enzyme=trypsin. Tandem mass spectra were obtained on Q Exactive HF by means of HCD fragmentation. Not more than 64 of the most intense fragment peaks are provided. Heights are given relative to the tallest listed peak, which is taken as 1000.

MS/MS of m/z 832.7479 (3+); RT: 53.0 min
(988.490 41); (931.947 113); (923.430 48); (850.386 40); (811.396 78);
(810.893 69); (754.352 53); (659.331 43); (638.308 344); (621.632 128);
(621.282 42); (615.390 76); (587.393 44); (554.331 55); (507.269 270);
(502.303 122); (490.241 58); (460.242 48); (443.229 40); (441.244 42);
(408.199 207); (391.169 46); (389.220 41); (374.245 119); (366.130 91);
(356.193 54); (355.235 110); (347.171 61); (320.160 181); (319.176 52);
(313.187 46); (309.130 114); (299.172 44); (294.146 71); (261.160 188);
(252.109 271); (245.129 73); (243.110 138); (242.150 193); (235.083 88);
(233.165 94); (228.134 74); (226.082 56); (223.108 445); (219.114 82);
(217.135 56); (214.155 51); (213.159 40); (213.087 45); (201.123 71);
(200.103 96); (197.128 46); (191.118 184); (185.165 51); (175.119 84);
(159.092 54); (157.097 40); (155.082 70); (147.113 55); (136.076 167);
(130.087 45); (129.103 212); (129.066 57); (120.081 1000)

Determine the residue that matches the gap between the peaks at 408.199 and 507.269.
The gap comes to 99.070. The residue that fits is valine (V), residue mass 99.068.

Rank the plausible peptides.
- NHGVVMPDANKENTLNQLVGAAFG	0.99

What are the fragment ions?
120.081 -> Imm-F, 129.066 -> int GA, 129.103 -> int GV-CO, 157.097 -> int GV, 185.165 -> int LV-CO, 191.118 -> int AF-CO, 200.103 -> int GAA, 213.087 -> int PD, 213.159 -> int LV, 214.155 -> int QL-CO, 219.114 -> int AF, 223.108 -> y2, 228.134 -> int LN, 235.083 -> b2-NH3, 242.150 -> int QL, 243.110 -> int NQ, 245.129 -> b5-H2O(2+), 252.109 -> b2, 294.146 -> y3, 299.172 -> int VGAA, 309.130 -> b3, 347.171 -> y4-H2O, 356.193 -> int LNQ, 391.169 -> b4-NH3, 408.199 -> b4, 443.229 -> int ANKE, 490.241 -> b5-NH3, 507.269 -> b5, 621.282 -> b6-NH3, 638.308 -> b6, 754.352 -> b14(2+), 810.893 -> b15(2+), 811.396 -> b15(2+)+i, 850.386 -> b8, 923.430 -> b17-NH3(2+), 931.947 -> b17(2+), 988.490 -> b18(2+)

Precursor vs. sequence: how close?
The theoretical m/z is 832.7482, which gives an error of -0.3 ppm.